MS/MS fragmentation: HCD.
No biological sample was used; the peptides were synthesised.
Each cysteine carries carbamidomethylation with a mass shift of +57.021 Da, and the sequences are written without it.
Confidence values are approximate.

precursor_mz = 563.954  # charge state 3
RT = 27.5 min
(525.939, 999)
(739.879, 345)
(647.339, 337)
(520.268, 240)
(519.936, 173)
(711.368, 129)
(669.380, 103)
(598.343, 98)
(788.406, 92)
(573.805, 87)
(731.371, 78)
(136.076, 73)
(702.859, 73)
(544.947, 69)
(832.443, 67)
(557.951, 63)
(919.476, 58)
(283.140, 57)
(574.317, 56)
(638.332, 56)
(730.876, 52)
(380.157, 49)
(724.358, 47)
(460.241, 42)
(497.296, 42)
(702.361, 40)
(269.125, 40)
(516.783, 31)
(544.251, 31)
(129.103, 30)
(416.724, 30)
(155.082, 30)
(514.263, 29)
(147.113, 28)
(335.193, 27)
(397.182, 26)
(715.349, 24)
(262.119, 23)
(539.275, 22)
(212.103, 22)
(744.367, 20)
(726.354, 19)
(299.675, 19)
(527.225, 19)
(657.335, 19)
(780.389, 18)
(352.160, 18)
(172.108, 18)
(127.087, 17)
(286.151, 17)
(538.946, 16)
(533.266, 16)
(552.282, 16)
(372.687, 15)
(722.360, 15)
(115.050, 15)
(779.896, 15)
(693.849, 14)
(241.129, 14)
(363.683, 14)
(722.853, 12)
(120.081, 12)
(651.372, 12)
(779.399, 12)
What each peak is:
ion	m/z
y1	147.11
y4	497.30
y5	598.34
y5²⁺	299.68
y6	669.38
y6²⁺	335.19
y7	832.44
y7²⁺	416.72
y8	919.48
y8²⁺	460.24
y9²⁺	516.78
y10²⁺	573.81
y11²⁺	647.34
y12²⁺	711.37
y13²⁺	739.88
y14²⁺	788.41
y14³⁺	525.94
y15³⁺	544.95
b2	115.05
b3	212.10
b4	269.13
b5	397.18
b6	544.25
y1-H2O	129.10
y6-H2O	651.37
y11-H2O²⁺	638.33
y12-H2O²⁺	702.36
y12-NH3²⁺	702.86
y13-H2O²⁺	730.88
y13-NH3²⁺	731.37
y14-H2O²⁺	779.40
y14-NH3²⁺	779.90
b5-NH3	380.16
b6-NH3	527.23
a4	241.13
prec-H2O³⁺	557.95
int. GP-CO	127.09
int. GP	155.08
int. FN	262.12
int. PGQ	283.14
int. PGQFNL	657.34
F immonium	120.08
Y immonium	136.08
Assignment: GGPGQFNLSYATGRHK (prob. 99%)
Modified residues: none
Chemical formula: C74H112N24O22
Monoisotopic mass: 1688.8383 Da
Intensity explained: 81%
Bonds covered: 13 of 15